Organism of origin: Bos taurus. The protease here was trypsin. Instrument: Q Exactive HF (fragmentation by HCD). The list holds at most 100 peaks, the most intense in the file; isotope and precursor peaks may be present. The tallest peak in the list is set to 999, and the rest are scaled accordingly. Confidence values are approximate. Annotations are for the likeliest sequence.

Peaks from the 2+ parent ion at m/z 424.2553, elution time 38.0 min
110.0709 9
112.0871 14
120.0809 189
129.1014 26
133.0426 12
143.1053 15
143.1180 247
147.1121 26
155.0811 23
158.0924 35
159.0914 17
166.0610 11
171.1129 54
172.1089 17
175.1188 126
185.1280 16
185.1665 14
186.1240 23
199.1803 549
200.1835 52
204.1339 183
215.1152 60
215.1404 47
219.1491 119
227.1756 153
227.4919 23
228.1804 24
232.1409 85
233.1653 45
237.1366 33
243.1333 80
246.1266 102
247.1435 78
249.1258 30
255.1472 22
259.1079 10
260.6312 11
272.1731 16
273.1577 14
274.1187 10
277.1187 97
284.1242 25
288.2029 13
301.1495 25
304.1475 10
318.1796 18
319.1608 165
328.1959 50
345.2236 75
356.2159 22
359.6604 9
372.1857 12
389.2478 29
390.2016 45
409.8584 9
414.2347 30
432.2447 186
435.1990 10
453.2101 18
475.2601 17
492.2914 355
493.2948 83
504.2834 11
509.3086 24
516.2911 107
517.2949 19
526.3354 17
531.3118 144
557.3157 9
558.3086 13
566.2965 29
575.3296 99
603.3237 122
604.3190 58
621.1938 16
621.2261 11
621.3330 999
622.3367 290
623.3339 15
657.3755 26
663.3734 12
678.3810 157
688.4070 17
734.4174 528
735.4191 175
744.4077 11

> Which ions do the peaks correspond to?
y1	175.1188
y2	232.1409
y3	345.2236
y4	492.2914
y5	621.3330
y6	734.4174
b2	227.1756
b3	356.2159
y1-NH3	158.0924
y2-NH3	215.1152
y3-NH3	328.1959
y4-NH3	475.2601
y5-H2O	603.3237
a2	199.1803
int. IG-CO	143.1180
int. IG	171.1129
int. LE-CO	215.1404
int. LE	243.1333
int. EF-H2O	259.1079
int. EF	277.1187
int. FIG	318.1796
int. LEF	390.2016
immonium R-NH3	112.0871
immonium F	120.0809
a2 isotope	200.1835
b2 isotope	228.1804
y4 isotope	493.2948
y5 isotope	622.3367
y6 isotope	735.4191

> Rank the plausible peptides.
- ILEFIGR | almost certain

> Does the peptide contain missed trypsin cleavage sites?
None present.

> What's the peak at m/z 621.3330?
The peak at m/z 621.3330 is the ion y5, which here means the last 5 residues (EFIGR), charge 1+.